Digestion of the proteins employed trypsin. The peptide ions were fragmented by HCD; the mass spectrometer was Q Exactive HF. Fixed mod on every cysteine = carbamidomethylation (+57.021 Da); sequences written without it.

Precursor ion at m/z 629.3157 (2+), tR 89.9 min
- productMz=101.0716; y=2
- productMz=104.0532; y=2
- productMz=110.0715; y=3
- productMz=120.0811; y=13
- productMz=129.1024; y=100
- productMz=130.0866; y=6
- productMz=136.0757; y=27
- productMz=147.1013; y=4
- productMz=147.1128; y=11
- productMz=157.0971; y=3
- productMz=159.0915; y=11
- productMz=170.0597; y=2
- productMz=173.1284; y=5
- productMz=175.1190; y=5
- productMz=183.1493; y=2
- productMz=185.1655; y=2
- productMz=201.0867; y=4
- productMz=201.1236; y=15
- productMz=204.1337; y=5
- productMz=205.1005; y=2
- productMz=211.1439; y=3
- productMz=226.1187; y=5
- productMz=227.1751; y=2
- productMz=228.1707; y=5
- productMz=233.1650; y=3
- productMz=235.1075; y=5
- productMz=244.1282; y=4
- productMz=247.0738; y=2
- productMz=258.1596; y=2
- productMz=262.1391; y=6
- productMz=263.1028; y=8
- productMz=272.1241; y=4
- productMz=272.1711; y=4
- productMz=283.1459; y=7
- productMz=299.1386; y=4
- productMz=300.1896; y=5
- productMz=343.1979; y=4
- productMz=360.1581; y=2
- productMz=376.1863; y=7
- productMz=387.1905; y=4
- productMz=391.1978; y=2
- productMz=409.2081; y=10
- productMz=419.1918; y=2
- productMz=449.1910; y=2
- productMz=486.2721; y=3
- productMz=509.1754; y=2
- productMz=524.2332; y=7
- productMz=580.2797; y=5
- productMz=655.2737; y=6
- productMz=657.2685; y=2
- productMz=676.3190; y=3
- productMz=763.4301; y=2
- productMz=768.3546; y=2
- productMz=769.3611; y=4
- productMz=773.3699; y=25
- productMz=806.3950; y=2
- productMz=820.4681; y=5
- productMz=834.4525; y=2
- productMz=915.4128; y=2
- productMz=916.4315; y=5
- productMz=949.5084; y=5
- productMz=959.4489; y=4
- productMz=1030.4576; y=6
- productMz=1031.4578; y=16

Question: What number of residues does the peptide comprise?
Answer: A total of 10 residues.

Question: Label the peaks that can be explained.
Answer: y1 = 147.1128 | y2 = 262.1391 | y3 = 409.2081 | y4 = 524.2332 | y5 = 655.2737 | y6 = 768.3546 | y8 = 1030.4576 | b2 = 228.1707 | b3 = 343.1979 | y1-18 = 129.1024 | y1-17 = 130.0866 | y2-18 = 244.1282 | y3-18 = 391.1978 | b2-17 = 211.1439 | internal IMD = 360.1581 | internal DFI = 376.1863 | M immonium = 104.0532 | F immonium = 120.0811

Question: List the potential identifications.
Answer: VKDFIMDFDK
Posterior probability: 0.99

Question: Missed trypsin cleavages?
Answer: missed=1; after K2.